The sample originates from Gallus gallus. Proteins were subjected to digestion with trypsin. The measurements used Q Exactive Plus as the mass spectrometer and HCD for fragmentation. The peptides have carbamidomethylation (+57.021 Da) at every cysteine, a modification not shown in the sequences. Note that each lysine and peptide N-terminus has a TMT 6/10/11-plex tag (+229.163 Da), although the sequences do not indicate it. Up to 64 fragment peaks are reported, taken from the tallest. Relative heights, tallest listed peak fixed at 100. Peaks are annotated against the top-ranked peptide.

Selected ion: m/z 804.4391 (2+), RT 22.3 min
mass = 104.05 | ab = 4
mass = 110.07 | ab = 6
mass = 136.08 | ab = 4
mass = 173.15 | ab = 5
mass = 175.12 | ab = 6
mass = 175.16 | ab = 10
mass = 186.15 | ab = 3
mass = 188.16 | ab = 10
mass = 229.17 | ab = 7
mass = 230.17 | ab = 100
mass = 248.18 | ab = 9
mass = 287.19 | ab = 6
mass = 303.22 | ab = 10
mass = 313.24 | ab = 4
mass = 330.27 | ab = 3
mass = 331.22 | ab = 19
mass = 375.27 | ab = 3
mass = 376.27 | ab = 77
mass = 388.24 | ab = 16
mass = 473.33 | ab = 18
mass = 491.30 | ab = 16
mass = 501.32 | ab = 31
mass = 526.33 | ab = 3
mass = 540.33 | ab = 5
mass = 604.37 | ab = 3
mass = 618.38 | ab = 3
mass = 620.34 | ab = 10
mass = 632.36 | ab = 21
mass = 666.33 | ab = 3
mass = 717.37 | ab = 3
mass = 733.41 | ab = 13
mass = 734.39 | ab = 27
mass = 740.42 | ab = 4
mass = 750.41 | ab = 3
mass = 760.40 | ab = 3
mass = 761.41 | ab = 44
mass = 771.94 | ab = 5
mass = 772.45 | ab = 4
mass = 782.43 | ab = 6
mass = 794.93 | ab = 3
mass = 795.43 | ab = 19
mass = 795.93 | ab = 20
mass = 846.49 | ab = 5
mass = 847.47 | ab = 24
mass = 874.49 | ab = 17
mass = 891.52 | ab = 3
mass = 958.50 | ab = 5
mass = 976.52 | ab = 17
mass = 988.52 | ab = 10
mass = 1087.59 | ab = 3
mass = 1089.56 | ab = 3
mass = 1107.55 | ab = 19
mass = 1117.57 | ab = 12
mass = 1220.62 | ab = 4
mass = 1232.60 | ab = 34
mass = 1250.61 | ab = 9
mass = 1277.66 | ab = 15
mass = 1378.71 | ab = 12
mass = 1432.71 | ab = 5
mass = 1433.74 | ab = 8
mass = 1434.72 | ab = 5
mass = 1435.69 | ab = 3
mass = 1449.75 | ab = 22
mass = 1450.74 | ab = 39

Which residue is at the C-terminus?
Lysine [K].

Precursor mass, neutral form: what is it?
1606.864 Da, i.e. (m/z − 1.00728) × 2.

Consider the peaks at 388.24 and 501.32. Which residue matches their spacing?
The residue mass of leucine or isoleucine (L/I) is 113.08, which matches the gap of 113.08.

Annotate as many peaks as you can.
- 104.05: Imm-M
- 230.17: cleaved tag
- 303.22: a1
- 331.22: b1
- 376.27: y1
- 388.24: b2
- 473.33: a3
- 491.30: y2
- 501.32: b3
- 604.37: a4
- 620.34: y3
- 632.36: b4
- 733.41: a5
- 734.39: y4
- 761.41: b5
- 795.43: prec-H2O++
- 795.93: prec-H2O++ M+1
- 847.47: y5
- 874.49: b6
- 958.50: y6-H2O
- 976.52: y6
- 988.52: b7
- 1107.55: y7
- 1117.57: b8
- 1232.60: b9
- 1277.66: y9

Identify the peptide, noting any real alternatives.
TGLMEINEDK (prob. 99%)

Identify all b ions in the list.
b1, b2, b3, b4, b5, b6, b7, b8 and b9.

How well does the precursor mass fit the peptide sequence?
A theoretical m/z of 804.4394 puts the error at -0.3 ppm.

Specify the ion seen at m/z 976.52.
Ion: y6. m/z: 976.52. Corresponds to the last 6 residues (EINEDK), charge 1+.